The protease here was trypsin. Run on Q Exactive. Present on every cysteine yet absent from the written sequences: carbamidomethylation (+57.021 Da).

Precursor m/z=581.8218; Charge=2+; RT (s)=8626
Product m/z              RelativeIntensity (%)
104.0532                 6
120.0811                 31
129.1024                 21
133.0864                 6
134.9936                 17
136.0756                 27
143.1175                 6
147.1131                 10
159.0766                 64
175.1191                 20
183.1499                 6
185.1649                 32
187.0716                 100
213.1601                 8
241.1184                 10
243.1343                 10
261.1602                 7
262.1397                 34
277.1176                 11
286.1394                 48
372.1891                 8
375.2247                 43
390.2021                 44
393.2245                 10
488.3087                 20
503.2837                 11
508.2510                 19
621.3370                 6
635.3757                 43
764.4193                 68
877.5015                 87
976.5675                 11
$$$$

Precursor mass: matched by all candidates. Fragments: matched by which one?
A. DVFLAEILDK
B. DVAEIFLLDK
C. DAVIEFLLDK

DAVIEFLLDK, option C. Matched b and y ions stand at 4 for A, 7 for B and 10 for C.

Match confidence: 0.99
Interpreted peaks:
y1: 147.1131
y2: 262.1397
y3: 375.2247
y4: 488.3087
y5: 635.3757
y6: 764.4193
y7: 877.5015
y8: 976.5675
b2: 187.0716
b3: 286.1394
y1-H2O: 129.1024
a2: 159.0766
int(VI-CO): 185.1649
int(VI): 213.1601
int(IE): 243.1343
int(FL): 261.1602
int(EF): 277.1176
int(IEF-H2O): 372.1891
int(IEF): 390.2021
int(IEFL): 503.2837
Imm-F: 120.0811